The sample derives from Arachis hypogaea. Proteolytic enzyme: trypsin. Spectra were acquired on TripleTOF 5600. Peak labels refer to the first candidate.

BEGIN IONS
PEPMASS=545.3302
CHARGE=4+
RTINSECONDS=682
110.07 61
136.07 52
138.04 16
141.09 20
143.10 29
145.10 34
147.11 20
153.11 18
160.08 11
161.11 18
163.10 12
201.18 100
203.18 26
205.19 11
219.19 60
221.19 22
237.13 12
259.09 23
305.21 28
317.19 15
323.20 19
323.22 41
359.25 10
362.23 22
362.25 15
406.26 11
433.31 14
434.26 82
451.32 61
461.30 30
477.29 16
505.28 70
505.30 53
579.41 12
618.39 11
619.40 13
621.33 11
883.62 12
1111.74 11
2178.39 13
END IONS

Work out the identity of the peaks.
451.32  y1 +K(itraq8)
883.62  y2 +K(itraq8)
1111.74  y4 +ID
434.26  b1 +(itraq8)-E
505.28  b2 +A
618.39  b3 +I
433.31  y1-H2O
406.26  a1
477.29  a2
136.07  immonium Y
305.21  whole tag

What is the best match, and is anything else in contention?
(itraq8)-EAIQGTYIDK(itraq8)K(itraq8) [almost certain]

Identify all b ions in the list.
b1, b2 and b3.

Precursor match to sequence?
With a calculated m/z of 545.3279, the error comes to +4.3 ppm.

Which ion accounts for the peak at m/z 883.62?
The m/z 883.62 peak is y2, meaning the last 2 residues (KK), charge 1+.